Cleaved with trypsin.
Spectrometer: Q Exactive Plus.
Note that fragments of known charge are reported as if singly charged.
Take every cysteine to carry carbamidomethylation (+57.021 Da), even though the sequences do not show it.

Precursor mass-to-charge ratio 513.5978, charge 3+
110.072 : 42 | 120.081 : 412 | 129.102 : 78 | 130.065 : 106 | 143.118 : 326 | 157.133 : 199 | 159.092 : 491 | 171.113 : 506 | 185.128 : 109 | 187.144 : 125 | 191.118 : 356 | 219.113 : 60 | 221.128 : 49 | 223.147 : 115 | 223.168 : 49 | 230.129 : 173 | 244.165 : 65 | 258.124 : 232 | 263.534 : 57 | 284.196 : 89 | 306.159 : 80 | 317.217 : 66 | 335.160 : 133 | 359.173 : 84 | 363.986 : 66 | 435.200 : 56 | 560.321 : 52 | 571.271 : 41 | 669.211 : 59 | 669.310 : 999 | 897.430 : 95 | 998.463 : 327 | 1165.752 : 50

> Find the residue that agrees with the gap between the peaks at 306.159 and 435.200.
The step is 129.041; glutamate (E) has residue mass 129.043 and matches it.

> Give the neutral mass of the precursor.
1537.772 Da = 3 × (m/z − 1.00728).

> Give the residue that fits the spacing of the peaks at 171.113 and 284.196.
The step is 113.083; leucine or isoleucine (L/I) has residue mass 113.084 and matches it.

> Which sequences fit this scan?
{"VAIAWTLDPHEMR": "confident"}

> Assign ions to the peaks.
* 110.072 = imm(H)
* 143.118 = a2
* 157.133 = internal-AI-CO
* 159.092 = imm(W)
* 171.113 = b2
* 185.128 = internal-AI
* 230.129 = internal-AW-CO
* 258.124 = internal-AW
* 284.196 = b3
* 306.159 = y2
* 335.160 = y5++
* 359.173 = internal-AWT
* 435.200 = y3
* 669.310 = y5
* 897.430 = y7
* 998.463 = y8